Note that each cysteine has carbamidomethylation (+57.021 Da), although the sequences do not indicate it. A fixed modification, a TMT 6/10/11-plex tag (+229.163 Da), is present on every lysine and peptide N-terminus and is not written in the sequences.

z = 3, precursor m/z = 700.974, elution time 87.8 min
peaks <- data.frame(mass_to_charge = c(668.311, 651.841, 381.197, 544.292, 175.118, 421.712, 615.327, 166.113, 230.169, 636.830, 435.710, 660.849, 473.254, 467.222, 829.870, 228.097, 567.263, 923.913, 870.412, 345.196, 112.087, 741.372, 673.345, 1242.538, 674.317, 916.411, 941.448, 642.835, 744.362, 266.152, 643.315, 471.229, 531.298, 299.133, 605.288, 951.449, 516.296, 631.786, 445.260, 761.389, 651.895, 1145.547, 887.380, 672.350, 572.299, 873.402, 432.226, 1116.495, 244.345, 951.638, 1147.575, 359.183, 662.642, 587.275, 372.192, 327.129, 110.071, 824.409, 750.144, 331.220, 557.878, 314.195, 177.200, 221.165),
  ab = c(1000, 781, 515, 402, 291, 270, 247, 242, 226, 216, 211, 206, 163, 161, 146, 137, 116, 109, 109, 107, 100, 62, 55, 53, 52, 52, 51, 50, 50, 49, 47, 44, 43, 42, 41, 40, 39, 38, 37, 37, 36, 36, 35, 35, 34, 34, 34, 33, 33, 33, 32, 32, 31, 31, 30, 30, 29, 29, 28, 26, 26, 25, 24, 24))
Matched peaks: Imm-R-NH3 = 112.087 | y2^2+ = 166.113 | y1 = 175.118 | tag ion = 230.169 | y4^2+ = 266.152 | y2-NH3 = 314.195 | y2 = 331.220 | b1 = 345.196 | y6-H2O^2+ = 372.192 | y6^2+ = 381.197 | a3 = 445.260 | y8^2+ = 467.222 | b3 = 473.254 | a4 = 516.296 | y4 = 531.298 | b4 = 544.292 | y10^2+ = 567.263 | b5 = 615.327 | y11^2+ = 631.786 | y5-NH3 = 643.315 | p-H3PO4^3+ = 668.311 | b6 = 672.350 | b7-H3PO4 = 741.372 | y6-NH3 = 744.362 | y6 = 761.389 | y17-H3PO4^2+ = 829.870 | b8-H3PO4 = 870.412 | y8-NH3 = 916.411 | b9-H3PO4 = 941.448 | y10-NH3 = 1116.495 | b12-H3PO4 = 1242.538
Top candidate: DGAAAGS[+79.9663]EAEGDTEAERR 0.99
PTMs: phosphorylation on S7
Matched intensity: 61%
Backbone bonds with an ion: 12 of 17
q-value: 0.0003
Source protein: Uncharacterized protein (CHLRE_03g166450v5, A0A2K3DWR8)
Protein's organism: Chlamydomonas reinhardtii
Neutral mass: 2099.900 Da

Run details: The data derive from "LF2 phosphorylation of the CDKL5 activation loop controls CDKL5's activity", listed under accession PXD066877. Biological source: Chlamydomonas reinhardtii. Recorded for this sample: method: TMT 6-plex, Q Exactive Plus. Digestion was done with trypsin. Fragmentation was done with HCD.